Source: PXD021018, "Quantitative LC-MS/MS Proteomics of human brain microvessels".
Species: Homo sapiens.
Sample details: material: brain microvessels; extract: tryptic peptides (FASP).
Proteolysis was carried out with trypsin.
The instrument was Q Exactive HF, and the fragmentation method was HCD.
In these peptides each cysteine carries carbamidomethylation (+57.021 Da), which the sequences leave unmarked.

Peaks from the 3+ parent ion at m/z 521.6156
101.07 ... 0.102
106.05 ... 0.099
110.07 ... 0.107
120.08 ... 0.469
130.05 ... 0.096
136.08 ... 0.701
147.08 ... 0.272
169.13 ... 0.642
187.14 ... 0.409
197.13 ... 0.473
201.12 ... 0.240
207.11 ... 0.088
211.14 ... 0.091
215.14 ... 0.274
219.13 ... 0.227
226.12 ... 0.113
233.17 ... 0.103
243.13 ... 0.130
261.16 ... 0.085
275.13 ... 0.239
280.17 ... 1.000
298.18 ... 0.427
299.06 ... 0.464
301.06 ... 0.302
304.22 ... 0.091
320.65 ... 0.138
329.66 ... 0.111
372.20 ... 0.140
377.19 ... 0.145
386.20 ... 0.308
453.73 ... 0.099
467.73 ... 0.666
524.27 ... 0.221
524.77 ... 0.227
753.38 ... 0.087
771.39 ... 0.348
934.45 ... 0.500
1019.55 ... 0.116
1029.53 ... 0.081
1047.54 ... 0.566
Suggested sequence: HHGPQTLYLPVTLS (0.99)
Mods: none; Monoisotopic mass: 1561.8253 Da; Share of listed intensity explained: 79%; Cleavages seen: 7 of 13; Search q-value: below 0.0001; From protein: Neutral alpha-glucosidase AB (GANAB, Q14697); Residues: 785-798; Observed mass: 1561.825 Da; Termini: one end was not made by the enzyme; Residues the ladder does not order: G3-T6, P10-T12
Peak annotations:
106.05 → y1
219.13 → y2
275.13 → b2
329.66 → b6^2
771.39 → b7
386.20 → b7^2
934.45 → b8
467.73 → b8^2
1047.54 → b9
524.27 → b9^2
201.12 → y2-H2O
320.65 → b6-H2O^2
753.38 → b7-H2O
377.19 → b7-H2O^2
1029.53 → b9-H2O
1019.55 → a9
169.13 → internal PV-CO
187.14 → internal TL-CO
197.13 → internal PV
211.14 → internal LP
215.14 → internal TL
226.12 → internal PQ
280.17 → internal PVT-H2O
298.18 → internal PVT
101.07 → imm. Q
110.07 → imm. H
136.08 → imm. Y
524.77 → b9^2 13C